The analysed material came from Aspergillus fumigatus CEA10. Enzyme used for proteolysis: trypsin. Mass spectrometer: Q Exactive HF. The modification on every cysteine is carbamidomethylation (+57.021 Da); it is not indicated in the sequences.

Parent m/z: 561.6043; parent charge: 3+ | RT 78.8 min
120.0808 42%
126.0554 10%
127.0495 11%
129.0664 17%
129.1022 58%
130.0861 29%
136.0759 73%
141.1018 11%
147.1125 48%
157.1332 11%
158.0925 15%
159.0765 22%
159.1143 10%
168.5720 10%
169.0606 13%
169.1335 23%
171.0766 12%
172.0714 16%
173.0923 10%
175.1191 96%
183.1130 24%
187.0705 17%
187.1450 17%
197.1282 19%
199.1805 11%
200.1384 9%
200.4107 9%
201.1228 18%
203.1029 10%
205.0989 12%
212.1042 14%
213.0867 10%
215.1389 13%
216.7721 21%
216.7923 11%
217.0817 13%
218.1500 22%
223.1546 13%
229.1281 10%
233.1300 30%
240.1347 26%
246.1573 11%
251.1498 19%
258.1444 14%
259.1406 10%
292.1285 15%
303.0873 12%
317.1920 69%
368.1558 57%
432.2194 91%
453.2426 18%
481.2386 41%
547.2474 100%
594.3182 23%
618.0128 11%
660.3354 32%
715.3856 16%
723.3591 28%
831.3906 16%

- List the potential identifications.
  TEHLLEEGNLDDAAR
Chance of being right: 0.99
Other candidates: none close

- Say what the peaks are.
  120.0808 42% [?]
126.0554 10% [?]
127.0495 11% [?]
129.0664 17% [?]
129.1022 58% [?]
130.0861 29% [?]
136.0759 73% [?]
141.1018 11% [?]
147.1125 48% [?]
157.1332 11% [?]
158.0925 15% [y1-NH3]
159.0765 22% [int. EG-CO]
159.1143 10% [?]
168.5720 10% [?]
169.0606 13% [int. EG-H2O]
169.1335 23% [?]
171.0766 12% [?]
172.0714 16% [int. GN]
173.0923 10% [?]
175.1191 96% [y1]
183.1130 24% [?]
187.0705 17% [int. EG]
187.1450 17% [?]
197.1282 19% [?]
199.1805 11% [?]
200.1384 9% [?]
200.4107 9% [?]
201.1228 18% [?]
203.1029 10% [a2]
205.0989 12% [?]
212.1042 14% [?]
213.0867 10% [b2-H2O]
215.1389 13% [?]
216.7721 21% [?]
216.7923 11% [?]
217.0817 13% [?]
218.1500 22% [?]
223.1546 13% [int. HL-CO]
229.1281 10% [y2-NH3]
233.1300 30% [?]
240.1347 26% [?]
246.1573 11% [y2]
251.1498 19% [int. HL]
258.1444 14% [?]
259.1406 10% [?]
292.1285 15% [?]
303.0873 12% [?]
317.1920 69% [y3]
368.1558 57% [b3]
432.2194 91% [y4]
453.2426 18% [a4]
481.2386 41% [b4]
547.2474 100% [y5]
594.3182 23% [b5]
618.0128 11% [?]
660.3354 32% [y6]
715.3856 16% [?]
723.3591 28% [b6]
831.3906 16% [y8]

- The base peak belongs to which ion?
  The annotation at m/z 547.2474 is y5, which stands for the last 5 residues (DDAAR), charge 1+.

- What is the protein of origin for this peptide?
  MICOS complex subunit mic60 (mic60, Q4WP49), residues 565 to 579.

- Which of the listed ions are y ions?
  y1, y2, y3, y4, y5, y6 and y8.

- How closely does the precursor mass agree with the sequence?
  The expected m/z is 561.6042, making the error +0.2 ppm.